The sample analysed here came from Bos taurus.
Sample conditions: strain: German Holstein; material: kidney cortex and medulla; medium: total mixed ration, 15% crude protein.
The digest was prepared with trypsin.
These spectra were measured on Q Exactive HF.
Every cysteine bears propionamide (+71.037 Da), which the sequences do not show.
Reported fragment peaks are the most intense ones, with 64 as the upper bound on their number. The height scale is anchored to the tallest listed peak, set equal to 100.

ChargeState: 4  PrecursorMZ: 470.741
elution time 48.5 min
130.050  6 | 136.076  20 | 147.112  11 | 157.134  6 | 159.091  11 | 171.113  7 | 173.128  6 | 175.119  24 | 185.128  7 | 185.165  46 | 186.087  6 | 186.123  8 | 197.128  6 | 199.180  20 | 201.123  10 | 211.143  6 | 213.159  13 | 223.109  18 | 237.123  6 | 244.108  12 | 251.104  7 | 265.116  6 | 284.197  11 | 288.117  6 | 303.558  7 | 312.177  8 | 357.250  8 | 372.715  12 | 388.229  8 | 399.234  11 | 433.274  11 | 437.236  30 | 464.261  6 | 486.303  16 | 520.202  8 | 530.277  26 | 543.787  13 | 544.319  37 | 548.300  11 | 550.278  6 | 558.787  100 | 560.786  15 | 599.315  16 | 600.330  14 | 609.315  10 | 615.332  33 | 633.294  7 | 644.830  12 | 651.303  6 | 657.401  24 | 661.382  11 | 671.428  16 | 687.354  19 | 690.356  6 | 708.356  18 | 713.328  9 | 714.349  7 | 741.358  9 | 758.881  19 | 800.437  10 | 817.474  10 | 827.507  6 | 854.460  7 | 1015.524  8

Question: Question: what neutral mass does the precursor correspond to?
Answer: 1878.935 Da, i.e. (m/z − 1.00728) × 4.

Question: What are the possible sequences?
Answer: ISYTGELGWELYHRR
Probability: 99%

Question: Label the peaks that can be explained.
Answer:
immonium Y 136.076
immonium W 159.091
a2 173.128
y1 175.119
b2 201.123
internal-TGE 288.117
y5^2 372.715
y6^2 437.236
y7^2 530.277
y8-NH3^2 550.278
y8^2 558.787
y9^2 615.332
b6-H2O 633.294
b6 651.303
y11^2 708.356
y12^2 758.881
Apparently also in the isolation window: LGIIGVVNR (2+), giving b2 171.113, b3 284.197, y3 388.229, y5 544.319, y6 657.401, y8 827.507